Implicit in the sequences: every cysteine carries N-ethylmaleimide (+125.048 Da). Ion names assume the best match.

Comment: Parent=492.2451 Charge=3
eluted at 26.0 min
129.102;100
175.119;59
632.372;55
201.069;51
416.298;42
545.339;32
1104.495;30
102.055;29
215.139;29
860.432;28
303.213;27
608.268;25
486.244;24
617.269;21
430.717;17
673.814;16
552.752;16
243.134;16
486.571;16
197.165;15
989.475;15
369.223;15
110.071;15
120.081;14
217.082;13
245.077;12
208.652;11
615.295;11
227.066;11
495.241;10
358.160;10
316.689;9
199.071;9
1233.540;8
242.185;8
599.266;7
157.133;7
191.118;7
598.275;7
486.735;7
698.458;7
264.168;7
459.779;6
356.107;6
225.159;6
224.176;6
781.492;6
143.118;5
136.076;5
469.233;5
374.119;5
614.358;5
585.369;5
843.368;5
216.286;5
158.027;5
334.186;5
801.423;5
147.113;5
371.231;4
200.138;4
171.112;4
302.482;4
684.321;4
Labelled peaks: y1 = 175.119; y2 = 303.213; y3 = 416.298; y3^2 = 208.652; y4 = 545.339; y5 = 632.372; y5^2 = 316.689; y6 = 860.432; y6^2 = 430.717; y7 = 989.475; y7^2 = 495.241; y8 = 1104.495; y8^2 = 552.752; y9 = 1233.540; y9^2 = 617.269; y10^2 = 673.814; b2 = 242.185; b3 = 371.231; b5 = 615.295; y3-NH3^2 = 200.138; y4-H2O^2 = 264.168; y5-H2O = 614.358; y9-H2O^2 = 608.268; b2-H2O = 224.176; b2-NH3 = 225.159; b4-NH3 = 469.233; b5-NH3 = 598.275; parent-H2O^3 = 486.244; parent-NH3^3 = 486.571; int. SE-H2O = 199.071; int. LE-CO = 215.139; int. SE = 217.082; int. ED-H2O = 227.066; int. LE = 243.134; int. ED = 245.077; int. EDE-H2O = 356.107; int. LED = 358.160; int. EDE = 374.119; imm E = 102.055
Candidate sequences: {"KLEDECSELKR": "secure, 99%"}
Precursor mass error: +0.1 ppm; Explained intensity: 68%; Backbone bonds with an ion: 10 of 10; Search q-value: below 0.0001; Precursor neutral mass: 1473.713 Da

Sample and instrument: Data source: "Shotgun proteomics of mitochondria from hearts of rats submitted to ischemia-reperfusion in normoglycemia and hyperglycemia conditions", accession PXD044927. Organism: Rattus norvegicus. Enzyme used for proteolysis: trypsin. The spectra were recorded on Q Exactive HF.